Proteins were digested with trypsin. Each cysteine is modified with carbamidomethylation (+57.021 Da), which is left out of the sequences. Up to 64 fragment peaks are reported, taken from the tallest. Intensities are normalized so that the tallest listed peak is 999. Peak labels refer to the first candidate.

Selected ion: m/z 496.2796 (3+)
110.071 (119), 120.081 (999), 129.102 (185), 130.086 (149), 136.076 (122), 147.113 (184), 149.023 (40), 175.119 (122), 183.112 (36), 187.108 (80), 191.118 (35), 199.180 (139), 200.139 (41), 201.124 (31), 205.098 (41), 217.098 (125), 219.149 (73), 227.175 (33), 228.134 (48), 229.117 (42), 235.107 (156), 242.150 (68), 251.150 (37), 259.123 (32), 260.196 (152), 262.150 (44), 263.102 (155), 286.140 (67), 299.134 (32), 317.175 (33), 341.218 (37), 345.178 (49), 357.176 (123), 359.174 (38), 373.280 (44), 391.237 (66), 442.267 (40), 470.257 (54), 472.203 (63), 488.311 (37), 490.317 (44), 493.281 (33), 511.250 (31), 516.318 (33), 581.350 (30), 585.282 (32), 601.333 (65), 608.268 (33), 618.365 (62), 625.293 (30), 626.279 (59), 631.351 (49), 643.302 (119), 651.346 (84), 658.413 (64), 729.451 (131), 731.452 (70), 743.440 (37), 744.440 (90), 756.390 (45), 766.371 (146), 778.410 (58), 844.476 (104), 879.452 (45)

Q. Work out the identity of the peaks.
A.
mz,ion
129.10,y1-H2O
130.09,y1-NH3
147.11,y1
260.20,y2
345.18,b3
391.24,y3
511.25,b5-H2O
601.33,y5-NH3
618.37,y5
625.29,b6-H2O
626.28,b6-NH3
643.30,b6
731.45,y6
756.39,b7

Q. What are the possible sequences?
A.
#1 KDTPSNLLQVMLK (firm)

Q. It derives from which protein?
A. Family C2 unassigned peptidase (C02 family) (A0A3Q0KJ03), residues 290 to 302 (shared; other genes: 1).